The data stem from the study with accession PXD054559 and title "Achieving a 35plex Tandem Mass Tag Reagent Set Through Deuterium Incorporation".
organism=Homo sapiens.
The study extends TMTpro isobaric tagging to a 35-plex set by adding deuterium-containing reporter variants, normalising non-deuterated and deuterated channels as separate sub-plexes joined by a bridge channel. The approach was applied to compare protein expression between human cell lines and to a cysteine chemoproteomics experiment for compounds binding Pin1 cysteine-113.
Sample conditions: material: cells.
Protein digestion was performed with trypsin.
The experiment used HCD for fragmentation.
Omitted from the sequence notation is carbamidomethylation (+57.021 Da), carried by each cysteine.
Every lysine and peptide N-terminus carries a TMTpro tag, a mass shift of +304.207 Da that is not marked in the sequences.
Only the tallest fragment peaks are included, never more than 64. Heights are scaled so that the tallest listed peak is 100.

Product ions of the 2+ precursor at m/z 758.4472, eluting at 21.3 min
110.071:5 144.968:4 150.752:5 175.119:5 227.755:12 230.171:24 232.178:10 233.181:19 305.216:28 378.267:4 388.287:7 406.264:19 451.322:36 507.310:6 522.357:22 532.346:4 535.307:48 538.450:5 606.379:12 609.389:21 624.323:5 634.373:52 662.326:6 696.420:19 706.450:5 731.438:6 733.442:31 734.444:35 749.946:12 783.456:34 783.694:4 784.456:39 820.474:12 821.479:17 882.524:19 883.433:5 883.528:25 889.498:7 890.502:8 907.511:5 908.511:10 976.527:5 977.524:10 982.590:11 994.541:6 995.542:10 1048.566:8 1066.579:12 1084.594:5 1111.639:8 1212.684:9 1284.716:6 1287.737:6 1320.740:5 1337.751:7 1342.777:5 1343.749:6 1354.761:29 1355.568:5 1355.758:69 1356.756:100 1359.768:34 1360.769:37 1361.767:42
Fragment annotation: 451.32 -> y1, 522.36 -> y2, 609.39 -> y3, 696.42 -> y4, 783.46 -> y5, 882.52 -> y6, 406.26 -> b1, 535.31 -> b2, 634.37 -> b3, 733.44 -> b4, 820.47 -> b5, 907.51 -> b6, 994.54 -> b7, 889.50 -> b6-H2O, 976.53 -> b7-H2O, 378.27 -> a1, 507.31 -> a2, 606.38 -> a3, 305.22 -> intact tag
Proposed peptide: TEVVSSSAK
Confidence: 0.99
Could also be: none close
Modified residues: only the fixed ones
Molecular formula: C53[13C]14H116N12[15N]4O22
Calculated monoisotopic mass: 1514.8801 Da
Precursor mass error: -0.2 ppm
Backbone bonds with an ion: 8 of 8
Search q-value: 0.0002
Protein: Deubiquitinating protein VCPIP1 (VCPIP1, Q96JH7)
Protein positions: 1141-1149
Protein's organism: Homo sapiens